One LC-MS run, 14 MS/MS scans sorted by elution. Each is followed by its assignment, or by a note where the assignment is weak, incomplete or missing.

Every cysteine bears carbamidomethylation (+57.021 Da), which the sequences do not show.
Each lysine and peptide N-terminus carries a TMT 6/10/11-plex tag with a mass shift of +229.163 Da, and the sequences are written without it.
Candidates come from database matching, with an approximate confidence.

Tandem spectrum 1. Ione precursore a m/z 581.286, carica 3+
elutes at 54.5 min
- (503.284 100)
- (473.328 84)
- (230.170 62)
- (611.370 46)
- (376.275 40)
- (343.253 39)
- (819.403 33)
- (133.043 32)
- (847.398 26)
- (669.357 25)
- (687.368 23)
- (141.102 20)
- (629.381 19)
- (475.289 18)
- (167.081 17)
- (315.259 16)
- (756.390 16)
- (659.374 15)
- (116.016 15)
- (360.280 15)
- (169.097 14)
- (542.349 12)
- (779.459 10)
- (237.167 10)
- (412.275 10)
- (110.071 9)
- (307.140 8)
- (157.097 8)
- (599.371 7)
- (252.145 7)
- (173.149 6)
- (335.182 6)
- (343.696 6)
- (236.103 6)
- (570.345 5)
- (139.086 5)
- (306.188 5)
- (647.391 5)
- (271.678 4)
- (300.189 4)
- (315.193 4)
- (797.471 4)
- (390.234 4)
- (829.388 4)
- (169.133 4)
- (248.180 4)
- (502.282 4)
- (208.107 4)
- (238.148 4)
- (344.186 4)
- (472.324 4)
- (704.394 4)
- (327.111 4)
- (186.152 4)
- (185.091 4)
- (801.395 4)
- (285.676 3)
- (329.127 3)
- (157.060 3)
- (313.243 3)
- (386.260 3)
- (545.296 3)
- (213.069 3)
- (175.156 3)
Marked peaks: 376.275 y1 | 473.328 y2 | 237.167 y2^2+ | 343.253 b1 | 503.284 b2 | 687.368 b4 | 847.398 b5 | 542.349 y3-H3PO4 | 271.678 y3-H3PO4^2+ | 629.381 y4-H3PO4 | 315.193 y4-H3PO4^2+ | 797.471 y6-H3PO4 | 669.357 b4-H2O | 829.388 b5-H2O | 315.259 a1 | 475.289 a2 | 659.374 a4 | 819.403 a5 | 141.102 int PA-CO | 157.097 int PS-CO | 167.081 int PS-H2O | 169.097 int PA | 185.091 int PS | 329.127 int CPA | 133.043 immonium C(cam) | 230.170 tag ion
Peptide: LCPSCPASS[+79.9663]PK (confidence 98%)

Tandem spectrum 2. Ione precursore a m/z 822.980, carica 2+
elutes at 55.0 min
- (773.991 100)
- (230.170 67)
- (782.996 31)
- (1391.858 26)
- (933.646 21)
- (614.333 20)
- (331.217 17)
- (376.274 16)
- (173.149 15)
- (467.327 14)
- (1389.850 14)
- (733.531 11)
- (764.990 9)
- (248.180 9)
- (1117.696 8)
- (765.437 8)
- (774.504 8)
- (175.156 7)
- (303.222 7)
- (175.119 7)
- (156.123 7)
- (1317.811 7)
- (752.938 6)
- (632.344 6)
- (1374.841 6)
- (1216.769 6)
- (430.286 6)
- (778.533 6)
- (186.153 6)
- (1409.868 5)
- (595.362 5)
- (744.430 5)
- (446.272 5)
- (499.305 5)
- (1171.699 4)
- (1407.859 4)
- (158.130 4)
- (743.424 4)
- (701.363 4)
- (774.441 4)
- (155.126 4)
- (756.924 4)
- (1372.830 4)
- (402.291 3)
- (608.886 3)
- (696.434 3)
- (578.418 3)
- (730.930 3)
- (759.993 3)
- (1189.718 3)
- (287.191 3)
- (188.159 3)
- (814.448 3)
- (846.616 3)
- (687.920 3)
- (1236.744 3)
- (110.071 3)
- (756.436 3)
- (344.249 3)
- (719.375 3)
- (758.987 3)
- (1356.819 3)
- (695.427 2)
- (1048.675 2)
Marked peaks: 376.274 y1 | 733.531 y2 | 846.616 y3 | 933.646 y4 | 467.327 y4^2+ | 1048.675 y5 | 331.217 b1 | 430.286 b2 | 1117.696 y6-H3PO4 | 1216.769 y7-H3PO4 | 608.886 y7-H3PO4^2+ | 499.305 b3-H3PO4 | 614.333 b4-H3PO4 | 701.363 b5-H3PO4 | 814.448 b6-H3PO4 | 1171.699 b7-H3PO4 | 303.222 a1 | 402.291 a2 | 773.991 precursor-H3PO4^2+ | 230.170 tag ion
Peptide: TVS[+79.9663]DSIKK (confidence 99%)

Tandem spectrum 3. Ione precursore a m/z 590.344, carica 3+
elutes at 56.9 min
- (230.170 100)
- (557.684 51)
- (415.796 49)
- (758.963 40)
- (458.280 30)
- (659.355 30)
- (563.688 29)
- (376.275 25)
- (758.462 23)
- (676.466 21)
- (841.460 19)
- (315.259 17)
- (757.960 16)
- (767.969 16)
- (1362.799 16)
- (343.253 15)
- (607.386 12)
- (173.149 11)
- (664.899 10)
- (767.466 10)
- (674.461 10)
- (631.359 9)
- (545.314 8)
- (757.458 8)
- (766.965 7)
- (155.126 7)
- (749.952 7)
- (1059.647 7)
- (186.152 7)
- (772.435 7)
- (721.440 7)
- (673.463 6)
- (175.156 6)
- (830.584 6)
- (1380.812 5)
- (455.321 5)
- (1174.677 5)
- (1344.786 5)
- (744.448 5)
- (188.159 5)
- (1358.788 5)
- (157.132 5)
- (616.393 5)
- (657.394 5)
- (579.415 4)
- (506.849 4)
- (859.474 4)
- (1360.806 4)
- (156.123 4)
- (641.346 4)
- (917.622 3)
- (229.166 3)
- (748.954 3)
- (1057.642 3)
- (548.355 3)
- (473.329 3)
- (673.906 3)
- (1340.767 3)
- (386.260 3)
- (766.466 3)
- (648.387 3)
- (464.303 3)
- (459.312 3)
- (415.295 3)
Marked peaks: 376.275 y1 | 830.584 y3 | 415.796 y3^2+ | 343.253 b1 | 458.280 b2 | 545.314 b3 | 659.355 b4 | 772.435 b5 | 506.849 y5-H3PO4^2+ | 607.386 y7-H3PO4^2+ | 664.899 y8-H3PO4^2+ | 641.346 b4-H2O | 841.460 b6-H3PO4 | 648.387 b8-H3PO4^2+ | 315.259 a1 | 631.359 a4 | 744.448 a5 | 557.684 precursor-H3PO4^3+ | 230.170 tag ion
Peptide: IDSNIS[+79.9663]PKK (confidence 99%)

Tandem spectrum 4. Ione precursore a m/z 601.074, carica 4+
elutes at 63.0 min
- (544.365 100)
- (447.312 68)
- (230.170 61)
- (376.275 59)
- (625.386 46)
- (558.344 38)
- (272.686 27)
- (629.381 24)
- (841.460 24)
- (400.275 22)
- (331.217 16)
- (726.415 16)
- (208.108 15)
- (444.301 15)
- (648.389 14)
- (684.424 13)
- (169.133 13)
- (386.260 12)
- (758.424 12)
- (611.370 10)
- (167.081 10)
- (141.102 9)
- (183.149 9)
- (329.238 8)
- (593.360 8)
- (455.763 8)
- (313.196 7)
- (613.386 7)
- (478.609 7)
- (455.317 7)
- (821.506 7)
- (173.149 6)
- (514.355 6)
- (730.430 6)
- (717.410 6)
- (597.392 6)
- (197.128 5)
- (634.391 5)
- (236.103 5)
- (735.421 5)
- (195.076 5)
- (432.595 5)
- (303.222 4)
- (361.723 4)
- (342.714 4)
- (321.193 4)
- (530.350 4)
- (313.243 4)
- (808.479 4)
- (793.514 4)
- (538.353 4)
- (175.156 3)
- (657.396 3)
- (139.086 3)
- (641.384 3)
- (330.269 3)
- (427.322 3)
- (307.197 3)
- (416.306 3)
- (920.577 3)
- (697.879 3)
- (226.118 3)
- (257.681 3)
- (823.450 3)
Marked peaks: 376.275 y1 | 447.312 y2 | 544.365 y3 | 272.686 y3^2+ | 331.217 b1 | 444.301 b2 | 558.344 b3 | 629.381 b4 | 758.424 b5 | 611.370 b4-H2O | 841.460 b6-H3PO4 | 648.389 b8-H3PO4^2+ | 303.222 a1 | 416.306 a2 | 530.350 a3 | 730.430 a5 | 427.322 int PK-CO | 455.317 int PK | 230.170 tag ion
Peptide: TLNAET[+79.9663]PKSS[+79.9663]PLPAK (confidence 80%); else TLNAET[+79.9663]PKS[+79.9663]SPLPAK (confidence 10%); else TLNAETPKS[+79.9663]S[+79.9663]PLPAK (confidence 10%)
Localization is not certain.

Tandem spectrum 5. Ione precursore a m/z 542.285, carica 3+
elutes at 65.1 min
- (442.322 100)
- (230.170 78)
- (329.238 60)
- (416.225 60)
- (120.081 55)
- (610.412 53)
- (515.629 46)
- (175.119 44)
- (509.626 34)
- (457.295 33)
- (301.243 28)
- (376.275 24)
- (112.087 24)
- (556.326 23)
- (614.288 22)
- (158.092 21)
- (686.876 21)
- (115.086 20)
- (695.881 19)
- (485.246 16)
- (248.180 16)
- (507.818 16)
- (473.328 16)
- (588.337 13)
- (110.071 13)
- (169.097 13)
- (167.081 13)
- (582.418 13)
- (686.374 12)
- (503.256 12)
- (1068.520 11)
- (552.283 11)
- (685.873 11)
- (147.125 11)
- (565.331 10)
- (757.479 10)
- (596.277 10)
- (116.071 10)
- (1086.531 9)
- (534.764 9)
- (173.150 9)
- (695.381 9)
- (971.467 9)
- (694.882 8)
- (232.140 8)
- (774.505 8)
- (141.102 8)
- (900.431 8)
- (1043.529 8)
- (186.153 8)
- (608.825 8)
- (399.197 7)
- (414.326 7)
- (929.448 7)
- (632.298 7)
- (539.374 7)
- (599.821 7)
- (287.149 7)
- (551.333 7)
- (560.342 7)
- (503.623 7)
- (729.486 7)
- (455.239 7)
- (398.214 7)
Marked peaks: 175.119 y1 | 232.140 y2 | 416.225 y4 | 329.238 b1 | 442.322 b2 | 539.374 b3 | 610.412 b4 | 757.479 b5 | 457.295 b6^2+ | 158.092 y1-NH3 | 398.214 y4-H2O | 399.197 y4-NH3 | 485.246 y5-H3PO4 | 614.288 y6-H3PO4 | 599.821 y11-H3PO4^2+ | 556.326 b8-H3PO4^2+ | 301.243 a1 | 414.326 a2 | 582.418 a4 | 729.486 a5 | 509.626 precursor-H3PO4^3+ | 141.102 int PA-CO | 169.097 int PA | 112.087 immonium R-NH3 | 120.081 immonium F | 230.170 tag ion
Peptide: VLPAFRES[+79.9663]PSGR (confidence 99%)

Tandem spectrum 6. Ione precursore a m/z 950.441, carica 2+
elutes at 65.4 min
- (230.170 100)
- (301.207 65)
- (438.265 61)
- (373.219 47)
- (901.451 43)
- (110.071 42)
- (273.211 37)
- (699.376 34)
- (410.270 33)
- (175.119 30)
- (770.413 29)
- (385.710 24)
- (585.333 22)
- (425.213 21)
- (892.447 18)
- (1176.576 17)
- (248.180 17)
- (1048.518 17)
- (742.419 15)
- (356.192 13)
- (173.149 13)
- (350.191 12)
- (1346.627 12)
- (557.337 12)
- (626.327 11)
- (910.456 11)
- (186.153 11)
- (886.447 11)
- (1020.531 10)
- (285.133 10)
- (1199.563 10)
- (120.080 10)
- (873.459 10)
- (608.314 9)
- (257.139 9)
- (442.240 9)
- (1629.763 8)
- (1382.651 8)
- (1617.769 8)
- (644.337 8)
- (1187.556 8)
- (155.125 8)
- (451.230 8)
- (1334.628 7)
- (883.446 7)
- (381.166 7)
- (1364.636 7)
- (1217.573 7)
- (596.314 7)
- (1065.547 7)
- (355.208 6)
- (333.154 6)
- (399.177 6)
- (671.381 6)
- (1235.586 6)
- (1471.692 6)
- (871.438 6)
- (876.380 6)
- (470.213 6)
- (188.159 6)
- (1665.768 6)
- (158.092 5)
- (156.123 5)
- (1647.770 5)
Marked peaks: 175.119 y1 | 373.219 y3 | 301.207 b1 | 438.265 b2 | 585.333 b3 | 699.376 b4 | 770.413 b5 | 901.451 b6 | 1048.518 b7 | 1176.576 b8 | 158.092 y1-NH3 | 355.208 y3-H2O | 356.192 y3-NH3 | 442.240 y4-H3PO4 | 626.327 y6-H3PO4 | 451.230 y8-H3PO4^2+ | 1217.573 y11-H3PO4 | 1364.636 y12-H3PO4 | 883.446 b6-H2O | 273.211 a1 | 410.270 a2 | 557.337 a3 | 671.381 a4 | 742.419 a5 | 873.459 a6 | 1020.531 a7 | 257.139 int HF-CO | 285.133 int HF | 333.154 int FNA | 399.177 int HFN | 470.213 int HFNA | 110.071 immonium H | 120.080 immonium F | 230.170 tag ion
Peptide: AHFNAMFQPSS[+79.9663]PTR (confidence 98%)

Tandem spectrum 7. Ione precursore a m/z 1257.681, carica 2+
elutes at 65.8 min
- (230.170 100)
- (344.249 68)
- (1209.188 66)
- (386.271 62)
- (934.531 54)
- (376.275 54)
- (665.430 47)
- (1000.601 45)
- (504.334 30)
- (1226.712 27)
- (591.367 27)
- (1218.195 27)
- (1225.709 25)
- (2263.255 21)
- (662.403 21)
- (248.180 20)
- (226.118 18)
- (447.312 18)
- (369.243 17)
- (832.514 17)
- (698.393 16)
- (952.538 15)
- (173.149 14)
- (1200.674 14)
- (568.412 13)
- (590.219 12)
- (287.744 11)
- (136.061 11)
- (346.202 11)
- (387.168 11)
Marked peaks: 376.275 y1 | 447.312 y2 | 504.334 y3 | 591.367 y4 | 662.403 y5 | 832.514 y7 | 1000.601 y9 | 1225.709 y11 | 386.271 b1 | 952.538 b7 | 665.430 b4-H2O | 934.531 b7-H2O | 568.412 a3 | 226.118 int PQ | 230.170 tag ion | 1226.712 y11 13C
Peptide: RPLSGPDVGT[+79.9663]PQPAGLASGAK (confidence 80%); else RPLS[+79.9663]GPDVGTPQPAGLASGAK (confidence 20%)
Localization is not certain.

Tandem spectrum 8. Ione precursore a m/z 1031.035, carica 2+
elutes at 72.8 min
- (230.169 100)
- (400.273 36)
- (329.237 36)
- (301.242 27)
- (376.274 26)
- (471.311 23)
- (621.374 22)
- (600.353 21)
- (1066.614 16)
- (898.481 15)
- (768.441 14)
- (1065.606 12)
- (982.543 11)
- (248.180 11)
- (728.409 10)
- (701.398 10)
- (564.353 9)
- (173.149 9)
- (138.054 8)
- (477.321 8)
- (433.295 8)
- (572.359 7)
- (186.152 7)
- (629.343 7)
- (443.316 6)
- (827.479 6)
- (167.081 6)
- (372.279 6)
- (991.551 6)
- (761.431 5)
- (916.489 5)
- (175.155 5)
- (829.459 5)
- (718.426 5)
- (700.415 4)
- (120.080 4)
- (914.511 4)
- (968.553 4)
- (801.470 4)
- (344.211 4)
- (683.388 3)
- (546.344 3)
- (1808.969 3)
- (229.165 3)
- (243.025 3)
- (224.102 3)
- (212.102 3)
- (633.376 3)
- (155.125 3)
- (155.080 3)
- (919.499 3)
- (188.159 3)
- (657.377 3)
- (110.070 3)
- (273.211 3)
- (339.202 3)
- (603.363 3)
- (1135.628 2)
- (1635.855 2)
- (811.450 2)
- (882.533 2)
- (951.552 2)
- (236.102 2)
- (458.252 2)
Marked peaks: 376.274 y1 | 477.321 y2 | 564.353 y3 | 621.374 y4 | 768.441 y5 | 968.553 y7 | 1065.606 y8 | 329.237 b1 | 400.273 b2 | 471.311 b3 | 600.353 b4 | 701.398 b5 | 829.459 b6 | 546.344 y3-H2O | 603.363 y4-H2O | 683.388 b5-H2O | 811.450 b6-H2O | 898.481 b7-H3PO4 | 301.242 a1 | 372.279 a2 | 443.316 a3 | 572.359 a4 | 120.080 immonium F | 230.169 tag ion | 1066.614 y8 13C
Peptide: VAAETQS[+79.9663]PSLFGSTK (confidence 98%)

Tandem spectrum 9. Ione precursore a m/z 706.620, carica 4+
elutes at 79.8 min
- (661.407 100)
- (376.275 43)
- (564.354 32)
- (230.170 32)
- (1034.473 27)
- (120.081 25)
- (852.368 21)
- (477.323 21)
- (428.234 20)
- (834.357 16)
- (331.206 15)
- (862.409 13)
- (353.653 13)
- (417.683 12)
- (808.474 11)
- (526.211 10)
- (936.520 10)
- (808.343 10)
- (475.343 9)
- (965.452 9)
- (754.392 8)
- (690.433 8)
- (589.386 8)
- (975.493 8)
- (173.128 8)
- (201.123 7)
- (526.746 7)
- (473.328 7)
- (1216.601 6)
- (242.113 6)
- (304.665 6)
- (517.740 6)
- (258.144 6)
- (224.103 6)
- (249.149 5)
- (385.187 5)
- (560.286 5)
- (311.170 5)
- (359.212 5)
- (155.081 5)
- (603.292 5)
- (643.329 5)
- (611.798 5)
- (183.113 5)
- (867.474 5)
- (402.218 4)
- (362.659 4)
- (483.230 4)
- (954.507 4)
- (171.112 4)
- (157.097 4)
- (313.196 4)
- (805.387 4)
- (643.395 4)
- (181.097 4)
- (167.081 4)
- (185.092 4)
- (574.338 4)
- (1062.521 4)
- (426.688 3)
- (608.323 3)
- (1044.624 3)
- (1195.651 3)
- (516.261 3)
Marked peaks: 376.275 y1 | 475.343 y2 | 589.386 y3 | 690.433 y4 | 1044.624 y8 | 402.218 b2 | 516.261 b4 | 603.292 b5 | 805.387 b7 | 862.409 b8 | 975.493 b9 | 1062.521 b10 | 1216.601 b12-H3PO4 | 230.170 tag ion
Peptide: GDGGSTTGLSAT[+79.9663]PPASLPGSLTNVK (confidence 80%); else GDGGSTTGLSATPPAS[+79.9663]LPGSLTNVK (confidence 10%)
Localization is not certain.

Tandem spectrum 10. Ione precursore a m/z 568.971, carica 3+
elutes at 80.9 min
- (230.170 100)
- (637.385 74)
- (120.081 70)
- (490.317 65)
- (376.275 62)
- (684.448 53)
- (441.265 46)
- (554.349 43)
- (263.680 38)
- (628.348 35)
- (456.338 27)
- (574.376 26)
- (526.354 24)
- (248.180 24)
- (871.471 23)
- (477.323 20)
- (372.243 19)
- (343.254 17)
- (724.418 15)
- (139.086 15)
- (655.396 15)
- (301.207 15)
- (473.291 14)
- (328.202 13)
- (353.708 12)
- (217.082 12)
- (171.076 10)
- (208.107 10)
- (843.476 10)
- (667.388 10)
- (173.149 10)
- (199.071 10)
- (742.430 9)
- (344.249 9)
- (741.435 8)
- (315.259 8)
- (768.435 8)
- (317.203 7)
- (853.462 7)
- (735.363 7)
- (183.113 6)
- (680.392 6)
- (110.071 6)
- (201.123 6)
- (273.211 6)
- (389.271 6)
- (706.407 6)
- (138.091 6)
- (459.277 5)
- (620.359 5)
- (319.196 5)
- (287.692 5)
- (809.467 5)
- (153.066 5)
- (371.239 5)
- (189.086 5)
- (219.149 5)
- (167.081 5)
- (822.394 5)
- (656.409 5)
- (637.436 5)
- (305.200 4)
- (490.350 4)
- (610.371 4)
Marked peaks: 376.275 y1 | 490.317 y2 | 637.385 y3 | 319.196 y3^2+ | 301.207 b1 | 372.243 b2 | 473.291 y2-NH3 | 620.359 y3-NH3 | 441.265 b3-H3PO4 | 554.349 b4-H3PO4 | 655.396 b5-H3PO4 | 735.363 b5-H2O | 742.430 b6-H3PO4 | 822.394 b6-H2O | 871.471 b7-H3PO4 | 273.211 a1 | 344.249 a2 | 171.076 int TS-H2O | 189.086 int TS | 199.071 int SE-H2O | 217.082 int SE | 120.081 immonium F | 230.170 tag ion
Peptide: AAS[+79.9663]ITSEVFNK (confidence 95%)

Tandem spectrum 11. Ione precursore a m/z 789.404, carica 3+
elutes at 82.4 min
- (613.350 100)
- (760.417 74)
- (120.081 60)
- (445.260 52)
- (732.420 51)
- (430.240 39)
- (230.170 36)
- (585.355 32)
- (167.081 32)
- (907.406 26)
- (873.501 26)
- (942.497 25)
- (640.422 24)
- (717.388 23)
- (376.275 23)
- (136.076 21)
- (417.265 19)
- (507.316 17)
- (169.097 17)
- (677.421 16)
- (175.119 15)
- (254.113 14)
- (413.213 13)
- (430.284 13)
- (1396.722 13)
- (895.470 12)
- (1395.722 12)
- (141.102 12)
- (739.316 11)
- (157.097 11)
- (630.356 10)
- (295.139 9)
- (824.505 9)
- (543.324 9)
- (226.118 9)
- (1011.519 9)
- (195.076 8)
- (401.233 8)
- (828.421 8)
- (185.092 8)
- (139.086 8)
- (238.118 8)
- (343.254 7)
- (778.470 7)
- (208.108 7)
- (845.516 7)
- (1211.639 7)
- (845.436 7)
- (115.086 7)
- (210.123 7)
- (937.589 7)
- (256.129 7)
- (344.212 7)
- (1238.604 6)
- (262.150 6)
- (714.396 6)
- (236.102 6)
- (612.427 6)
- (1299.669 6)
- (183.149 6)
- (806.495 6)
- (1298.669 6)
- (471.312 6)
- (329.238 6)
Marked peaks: 175.119 y1 | 262.150 y2 | 430.240 y4 | 543.324 y5 | 630.356 y6 | 717.388 y7 | 942.497 y9 | 344.212 b2 | 445.260 b3 | 613.350 b5 | 760.417 b6 | 873.501 b7 | 413.213 y4-NH3 | 828.421 y8-NH3 | 1011.519 y10-H3PO4 | 1211.639 y12-H3PO4 | 1298.669 y13-H3PO4 | 1395.722 y14-H3PO4 | 417.265 a3 | 585.355 a5 | 732.420 a6 | 141.102 int PA-CO | 157.097 int PS-CO | 167.081 int PS-H2O | 169.097 int PA | 185.092 int PS | 226.118 int PQ | 238.118 int GTP-H2O | 256.129 int GTP | 120.081 immonium F | 230.170 tag ion | 1299.669 y13-H3PO4 13C | 1396.722 y14-H3PO4 13C
Peptide: GGTPAFLPSSLS[+79.9663]PQSSLPASR (confidence 90%); else GGTPAFLPSS[+79.9663]LSPQSSLPASR (confidence 5%)
Localization is not certain.

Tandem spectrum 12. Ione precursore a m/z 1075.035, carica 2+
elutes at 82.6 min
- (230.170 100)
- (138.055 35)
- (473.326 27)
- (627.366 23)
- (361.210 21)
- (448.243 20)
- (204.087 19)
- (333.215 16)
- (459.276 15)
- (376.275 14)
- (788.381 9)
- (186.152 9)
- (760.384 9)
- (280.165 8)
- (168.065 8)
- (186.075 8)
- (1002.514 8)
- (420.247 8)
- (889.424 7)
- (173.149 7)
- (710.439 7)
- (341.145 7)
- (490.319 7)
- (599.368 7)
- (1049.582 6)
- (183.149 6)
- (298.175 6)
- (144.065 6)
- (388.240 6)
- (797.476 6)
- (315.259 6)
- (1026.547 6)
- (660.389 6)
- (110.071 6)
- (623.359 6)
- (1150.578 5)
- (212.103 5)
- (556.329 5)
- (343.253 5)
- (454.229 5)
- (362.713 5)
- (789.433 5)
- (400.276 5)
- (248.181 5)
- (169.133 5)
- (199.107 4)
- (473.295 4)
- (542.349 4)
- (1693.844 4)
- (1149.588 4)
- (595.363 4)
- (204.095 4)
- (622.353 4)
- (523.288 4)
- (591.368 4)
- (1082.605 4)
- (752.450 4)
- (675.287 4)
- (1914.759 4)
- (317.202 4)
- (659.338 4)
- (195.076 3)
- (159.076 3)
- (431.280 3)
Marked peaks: 376.275 y1 | 490.319 y2 | 591.368 y3 | 361.210 b1 | 448.243 b2 | 659.338 b4 | 788.381 b5 | 889.424 b6 | 1002.514 b7 | 1149.588 b8 | 473.295 y2-NH3 | 660.389 y4-H3PO4 | 789.433 y5-H3PO4 | 1049.582 y7-H3PO4 | 333.215 a1 | 420.247 a2 | 760.384 a5 | 341.145 int PNE | 230.170 tag ion
Peptide: MSPNETLFLES[+79.9663]TNK (confidence 95%)

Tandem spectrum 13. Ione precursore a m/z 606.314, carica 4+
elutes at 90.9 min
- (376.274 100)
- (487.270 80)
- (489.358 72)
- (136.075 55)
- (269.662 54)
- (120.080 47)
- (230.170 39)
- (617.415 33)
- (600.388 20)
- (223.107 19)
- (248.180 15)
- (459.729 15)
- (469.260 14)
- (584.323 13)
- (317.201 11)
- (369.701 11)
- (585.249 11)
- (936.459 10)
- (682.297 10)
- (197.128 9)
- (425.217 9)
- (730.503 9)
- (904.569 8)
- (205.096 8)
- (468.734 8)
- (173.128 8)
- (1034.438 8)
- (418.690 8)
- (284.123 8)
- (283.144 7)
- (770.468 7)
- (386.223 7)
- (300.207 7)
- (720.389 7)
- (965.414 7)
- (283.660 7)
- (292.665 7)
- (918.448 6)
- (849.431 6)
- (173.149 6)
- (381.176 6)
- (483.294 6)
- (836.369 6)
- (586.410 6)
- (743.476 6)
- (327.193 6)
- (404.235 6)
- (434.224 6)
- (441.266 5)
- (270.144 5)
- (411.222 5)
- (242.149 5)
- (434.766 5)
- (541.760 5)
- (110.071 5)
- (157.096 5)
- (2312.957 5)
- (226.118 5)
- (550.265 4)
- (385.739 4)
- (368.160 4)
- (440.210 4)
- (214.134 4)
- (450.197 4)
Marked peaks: 376.274 y1 | 489.358 y2 | 617.415 y3 | 730.503 y4 | 904.569 y6 | 317.201 b1 | 404.235 b2 | 585.249 b3 | 682.297 b4 | 836.369 b6 | 965.414 b7 | 600.388 y3-NH3 | 386.223 b2-H2O | 487.270 b3-H3PO4 | 584.323 b4-H3PO4 | 1034.438 b8-H2O | 157.096 int GV | 205.096 int FG | 242.149 int LQ | 284.123 int PGE | 368.160 int YFG | 381.176 int PPGE | 120.080 immonium F | 136.075 immonium Y | 230.170 tag ion
Peptide: SST[+79.9663]PPGESYFGVSSLQLK (confidence 90%); else SS[+79.9663]TPPGESYFGVSSLQLK (confidence 10%)
Localization is not certain.

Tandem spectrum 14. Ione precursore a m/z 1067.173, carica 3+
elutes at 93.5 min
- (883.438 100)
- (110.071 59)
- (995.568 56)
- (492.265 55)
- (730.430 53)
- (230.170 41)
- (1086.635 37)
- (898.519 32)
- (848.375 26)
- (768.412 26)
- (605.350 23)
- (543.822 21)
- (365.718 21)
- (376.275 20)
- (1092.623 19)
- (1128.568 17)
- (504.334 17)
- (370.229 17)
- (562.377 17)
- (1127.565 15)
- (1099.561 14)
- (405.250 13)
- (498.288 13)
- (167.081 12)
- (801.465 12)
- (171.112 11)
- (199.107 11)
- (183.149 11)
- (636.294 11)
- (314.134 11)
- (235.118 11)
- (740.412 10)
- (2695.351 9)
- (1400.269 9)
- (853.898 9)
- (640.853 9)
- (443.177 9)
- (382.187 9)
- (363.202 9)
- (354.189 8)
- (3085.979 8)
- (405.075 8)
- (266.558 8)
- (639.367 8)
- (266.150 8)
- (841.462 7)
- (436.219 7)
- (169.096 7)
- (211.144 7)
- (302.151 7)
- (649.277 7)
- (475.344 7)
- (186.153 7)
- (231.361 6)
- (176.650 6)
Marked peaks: 376.275 y1 | 504.334 y2 | 730.430 y4 | 365.718 y4^2+ | 801.465 y5 | 898.519 y6 | 995.568 y7 | 498.288 y7^2+ | 1092.623 y8 | 492.265 b2 | 605.350 b3 | 768.412 b4 | 883.438 b5 | 1127.565 b7 | 853.898 b12^2+ | 740.412 a4 | 1099.561 a7 | 169.096 int PA | 171.112 int PT-CO | 199.107 int PT | 235.118 int HP | 266.150 int PPA | 314.134 int PTD | 363.202 int PPPA | 382.187 int PFH | 443.177 int PTDE | 110.071 immonium H | 230.170 tag ion | 1128.568 b7 13C
Peptide: FDIYDPFHPTDEAYS[+79.9663]PPPAPEQK (confidence 90%); else FDIYDPFHPTDEAY[+79.9663]SPPPAPEQK (confidence 10%)
Localization is not certain.

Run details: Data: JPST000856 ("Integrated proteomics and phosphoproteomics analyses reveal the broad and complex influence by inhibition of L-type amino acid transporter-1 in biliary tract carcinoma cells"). Material from Homo sapiens was analysed. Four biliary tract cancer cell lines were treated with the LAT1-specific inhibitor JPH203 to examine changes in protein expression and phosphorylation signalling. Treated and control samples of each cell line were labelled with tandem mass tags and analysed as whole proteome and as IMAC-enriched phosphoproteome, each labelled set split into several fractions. Digestion of the proteins employed trypsin. The experiment used Q Exactive as its mass spectrometer.